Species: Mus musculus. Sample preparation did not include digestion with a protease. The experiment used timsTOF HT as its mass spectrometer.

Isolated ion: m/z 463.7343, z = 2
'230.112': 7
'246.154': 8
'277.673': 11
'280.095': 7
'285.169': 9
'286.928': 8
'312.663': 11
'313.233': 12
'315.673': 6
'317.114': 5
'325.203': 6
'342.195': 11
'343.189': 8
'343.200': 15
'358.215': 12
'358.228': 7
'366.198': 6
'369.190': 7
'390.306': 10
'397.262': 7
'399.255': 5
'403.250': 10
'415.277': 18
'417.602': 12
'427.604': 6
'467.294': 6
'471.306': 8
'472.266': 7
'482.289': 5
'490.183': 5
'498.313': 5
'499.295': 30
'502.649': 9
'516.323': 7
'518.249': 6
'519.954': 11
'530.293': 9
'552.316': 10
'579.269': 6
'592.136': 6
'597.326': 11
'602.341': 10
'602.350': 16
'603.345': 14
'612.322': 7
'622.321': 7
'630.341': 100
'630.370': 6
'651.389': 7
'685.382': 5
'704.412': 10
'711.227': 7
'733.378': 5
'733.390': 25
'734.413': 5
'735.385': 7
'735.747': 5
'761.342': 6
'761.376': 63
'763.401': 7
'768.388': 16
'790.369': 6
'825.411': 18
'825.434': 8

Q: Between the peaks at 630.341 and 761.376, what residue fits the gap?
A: Difference 131.035, in line with methionine (M) (residue mass 131.040).

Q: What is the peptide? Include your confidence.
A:
- TGARIMMF, probability 0.99

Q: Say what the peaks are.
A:
b3	230.11
b6²⁺	315.67
b4-NH3	369.19
a5	471.31
internal-ARIM	472.27
b5	499.30
a6	602.34
b6-H2O	612.32
b6	630.34
b7	761.38
y6	768.39
y7	825.41

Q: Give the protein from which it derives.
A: Protein transport protein Sec23A (Sec23a, Q01405), residues 282 to 289.

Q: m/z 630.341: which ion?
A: The peak at m/z 630.341 is assigned to b6, which represents the first 6 residues (TGARIM), charge 1+.

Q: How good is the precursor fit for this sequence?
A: The calculated value is m/z 463.7330, and the resulting error is +2.9 ppm.

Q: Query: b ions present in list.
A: b3, b5, b6 and b7.